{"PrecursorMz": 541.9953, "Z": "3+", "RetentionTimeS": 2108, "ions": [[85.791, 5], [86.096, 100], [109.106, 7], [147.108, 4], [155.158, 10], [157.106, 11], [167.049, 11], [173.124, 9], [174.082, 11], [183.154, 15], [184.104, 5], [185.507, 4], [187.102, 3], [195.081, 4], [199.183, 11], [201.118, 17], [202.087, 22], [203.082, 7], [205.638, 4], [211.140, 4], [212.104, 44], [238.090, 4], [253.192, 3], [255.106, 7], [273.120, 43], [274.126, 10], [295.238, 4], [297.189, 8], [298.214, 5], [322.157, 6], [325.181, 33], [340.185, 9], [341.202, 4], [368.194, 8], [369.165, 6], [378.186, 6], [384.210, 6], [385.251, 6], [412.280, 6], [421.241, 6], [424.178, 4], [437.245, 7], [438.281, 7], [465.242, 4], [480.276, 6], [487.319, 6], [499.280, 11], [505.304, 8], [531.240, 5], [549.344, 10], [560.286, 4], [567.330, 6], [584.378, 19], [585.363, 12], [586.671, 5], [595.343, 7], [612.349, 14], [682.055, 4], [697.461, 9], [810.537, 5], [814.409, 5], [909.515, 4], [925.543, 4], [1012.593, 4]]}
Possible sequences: {"SNAIILSDLLPNIIK": "99%"}
Molecular formula: C74H130N18O22 | Calculated monoisotopic mass: 1622.9607 Da | Precursor mass error: +2.1 ppm | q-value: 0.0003 | Protein's organism: Apis mellifera | Neutral mass: 1622.964 Da
Explained peaks:
86.096 imm L/I
147.108 y1
173.124 int. LS-CO
174.082 a2
184.104 int. PN-CO
201.118 int. LS
202.087 b2
211.140 int. LP
212.104 int. PN
255.106 b3-H2O
273.120 b3
274.126 b3 iso1
298.214 int. AII
325.181 int. LPN
368.194 b4-H2O
369.165 b4-NH3
487.319 y4
499.280 b5
567.330 y5-NH3
584.378 y5
595.343 b6-NH3
612.349 b6
697.461 y6
810.537 y7
814.409 b8
909.515 b9-H2O
925.543 y8
1012.593 y9

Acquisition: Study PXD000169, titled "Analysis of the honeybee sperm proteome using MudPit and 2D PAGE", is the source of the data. Sample source (organism): Apis mellifera. Sample conditions: material: sperm; time: adult male, 2-3 weeks after emergence; method: MudPIT, strong cation exchange then C18, Agilent QTOF. Peptides were generated by digestion with trypsin.